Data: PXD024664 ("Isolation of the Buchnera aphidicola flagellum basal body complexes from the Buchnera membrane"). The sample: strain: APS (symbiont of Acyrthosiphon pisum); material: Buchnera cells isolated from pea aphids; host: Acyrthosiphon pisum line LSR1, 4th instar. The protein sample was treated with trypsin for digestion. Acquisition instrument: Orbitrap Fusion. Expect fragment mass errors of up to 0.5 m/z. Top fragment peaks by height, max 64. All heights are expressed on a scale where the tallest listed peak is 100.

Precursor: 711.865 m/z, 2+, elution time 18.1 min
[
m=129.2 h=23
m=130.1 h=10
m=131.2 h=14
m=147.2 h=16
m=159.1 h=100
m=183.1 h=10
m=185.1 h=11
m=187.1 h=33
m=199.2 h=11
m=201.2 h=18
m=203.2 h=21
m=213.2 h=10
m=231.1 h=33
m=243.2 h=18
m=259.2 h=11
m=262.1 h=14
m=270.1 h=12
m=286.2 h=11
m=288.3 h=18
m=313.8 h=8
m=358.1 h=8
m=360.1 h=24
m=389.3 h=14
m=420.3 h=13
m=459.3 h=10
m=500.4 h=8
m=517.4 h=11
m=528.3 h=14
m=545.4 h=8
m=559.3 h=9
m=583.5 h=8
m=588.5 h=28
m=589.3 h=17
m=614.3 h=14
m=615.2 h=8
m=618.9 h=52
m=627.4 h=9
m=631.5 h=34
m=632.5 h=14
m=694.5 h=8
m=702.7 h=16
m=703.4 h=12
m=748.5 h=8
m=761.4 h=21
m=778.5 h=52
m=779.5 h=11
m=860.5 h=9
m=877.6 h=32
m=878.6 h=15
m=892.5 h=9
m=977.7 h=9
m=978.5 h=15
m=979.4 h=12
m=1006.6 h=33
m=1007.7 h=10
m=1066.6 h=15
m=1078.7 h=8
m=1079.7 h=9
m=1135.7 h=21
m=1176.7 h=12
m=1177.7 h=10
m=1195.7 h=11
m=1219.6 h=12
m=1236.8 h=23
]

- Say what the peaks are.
  y(1)-H2O (129.2) | y(1) (147.2) | a(2) (159.1) | b(2) (187.1) | b(3)-H2O (270.1) | b(3) (288.3) | y(3) or a(4) (389.3) | y(4)-NH3 (500.4) | y(4) (517.4) | b(5)-H2O (528.3) | y(10)++ (618.9) | b(6)-H2O (627.4) | y(5) (631.5) | y(5) isotope (632.5) | y(6)-NH3 (761.4) | y(6) (778.5) | y(6) isotope (779.5) | y(7) (877.6) | y(7) isotope (878.6) | y(8) (1006.6) | y(8) isotope (1007.7) | y(9) (1135.7) | y(10) (1236.8)

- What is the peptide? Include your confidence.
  {"SVTEEVFNQNKK": "99%"}

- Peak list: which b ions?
  b2 and b3.

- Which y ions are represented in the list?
  y1, y4, y5, y6, y7, y8, y9 and y10.

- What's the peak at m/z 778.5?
  For m/z 778.5, the assignment is y(6): the last 6 residues (FNQNKK), charge 1+.